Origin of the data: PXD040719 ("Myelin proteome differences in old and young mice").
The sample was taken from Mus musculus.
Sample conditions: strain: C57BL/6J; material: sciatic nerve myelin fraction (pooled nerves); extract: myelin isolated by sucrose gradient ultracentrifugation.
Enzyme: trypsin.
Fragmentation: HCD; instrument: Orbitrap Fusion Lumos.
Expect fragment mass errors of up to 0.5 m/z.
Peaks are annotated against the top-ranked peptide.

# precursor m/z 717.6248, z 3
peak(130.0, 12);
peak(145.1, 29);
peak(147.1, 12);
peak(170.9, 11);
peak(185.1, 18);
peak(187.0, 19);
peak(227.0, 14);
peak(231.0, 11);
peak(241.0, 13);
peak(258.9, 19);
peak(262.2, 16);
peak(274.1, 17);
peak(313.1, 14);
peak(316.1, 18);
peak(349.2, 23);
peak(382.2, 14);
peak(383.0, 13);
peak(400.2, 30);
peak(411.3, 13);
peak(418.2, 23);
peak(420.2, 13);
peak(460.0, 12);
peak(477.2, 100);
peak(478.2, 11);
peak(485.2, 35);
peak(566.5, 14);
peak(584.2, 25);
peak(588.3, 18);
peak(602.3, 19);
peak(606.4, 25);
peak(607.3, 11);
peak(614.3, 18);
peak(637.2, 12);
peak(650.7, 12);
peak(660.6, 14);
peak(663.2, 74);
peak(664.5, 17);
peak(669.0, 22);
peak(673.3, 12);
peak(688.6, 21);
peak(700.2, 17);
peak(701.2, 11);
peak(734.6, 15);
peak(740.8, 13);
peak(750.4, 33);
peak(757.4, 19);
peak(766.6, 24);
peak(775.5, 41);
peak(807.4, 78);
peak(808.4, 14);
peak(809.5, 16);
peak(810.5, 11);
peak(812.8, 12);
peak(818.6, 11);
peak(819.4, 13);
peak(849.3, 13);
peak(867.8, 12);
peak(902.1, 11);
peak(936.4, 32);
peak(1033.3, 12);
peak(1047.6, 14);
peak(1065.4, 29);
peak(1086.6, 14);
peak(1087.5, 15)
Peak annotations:
- 477.2: y5
- 807.4: y9
- 663.2: y7
- 775.5: y15^2
- 750.4: y8
- 936.4: y10
- 145.1: b2
- 1065.4: y11
- 606.4: y6
- 584.2: b7-H2O
- 349.2: y3
- 418.2: b5
- 602.3: b7
- 588.3: y6-H2O
- 274.1: b3
- 262.2: y2
- 1086.6: b11
- 313.1: b4-H2O
- 808.4: y9+i
- 420.2: y4
- 478.2: y5+i
- 607.3: y6+i
- 902.1: b19^2 or y18-H2O^2
Peptide call: SGEGSPSPEEEEEGSGEGASSR
Probability correct: 0.99
Not ruled out: -
Modifications: none
Mass error: +0.3 ppm
Matched intensity: 51%
Bonds covered: 14 of 21
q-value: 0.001
Protein match: Periaxin (Prx, O55103)
Species: Mus musculus
Neutral mass: 2149.853 Da
Peptide ends: one end was not made by the enzyme
Order taken from the database: S1-G2, G4-S5, P6-S7, P8-E11, S21-R22